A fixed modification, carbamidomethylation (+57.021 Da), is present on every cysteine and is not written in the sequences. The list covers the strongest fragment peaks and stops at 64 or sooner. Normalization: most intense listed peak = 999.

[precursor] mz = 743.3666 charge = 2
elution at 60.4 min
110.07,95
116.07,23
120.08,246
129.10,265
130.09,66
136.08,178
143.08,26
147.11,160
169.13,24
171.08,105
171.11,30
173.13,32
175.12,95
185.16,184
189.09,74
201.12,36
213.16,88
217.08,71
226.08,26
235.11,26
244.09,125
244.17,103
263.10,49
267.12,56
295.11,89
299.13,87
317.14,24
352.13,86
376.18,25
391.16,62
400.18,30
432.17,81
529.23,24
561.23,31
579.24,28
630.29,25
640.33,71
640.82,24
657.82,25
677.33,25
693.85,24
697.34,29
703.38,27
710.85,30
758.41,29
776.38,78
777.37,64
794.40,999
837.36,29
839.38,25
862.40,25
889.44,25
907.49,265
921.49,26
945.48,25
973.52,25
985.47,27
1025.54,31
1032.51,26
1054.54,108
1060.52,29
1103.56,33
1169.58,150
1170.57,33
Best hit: STQDFLPSNTFTK (confidence 99%)
Modifications: none
Formula: C66H100N16O23
Explained intensity: 61%
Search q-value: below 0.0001
Measured neutral mass: 1484.719 Da
Residues the ladder does not order: S1-T2, P7-T12
Labelled peaks: [(120.08, "imm(F)"), (129.10, "y1-H2O"), (130.09, "y1-NH3"), (147.11, "y1"), (171.08, "b2-H2O"), (189.09, "b2"), (235.11, "int. DF-CO"), (244.09, "int. QD"), (263.10, "int. DF"), (299.13, "b3-H2O"), (317.14, "b3"), (376.18, "int. DFL"), (391.16, "int. QDF"), (400.18, "int. PSNT"), (432.17, "b4"), (561.23, "b5-H2O"), (579.24, "b5"), (640.82, "y11-NH3 2+"), (777.37, "y7-NH3"), (794.40, "y7"), (907.49, "y8"), (1054.54, "y9"), (1169.58, "y10")]

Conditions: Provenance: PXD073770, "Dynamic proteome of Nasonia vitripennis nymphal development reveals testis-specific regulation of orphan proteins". Sampled organism(s): Nasonia vitripennis. Tissues crushed in liquid nitrogen, lysed in PBS with 0.1% SDS and protease inhibitors; 15 µg short-run SDS-PAGE, single band in-gel reduced, alkylated, trypsin-digested; label-free nanoLC-MS/MS on Q Exactive HF. The digestion used trypsin. The mass spectrometer was Q Exactive HF.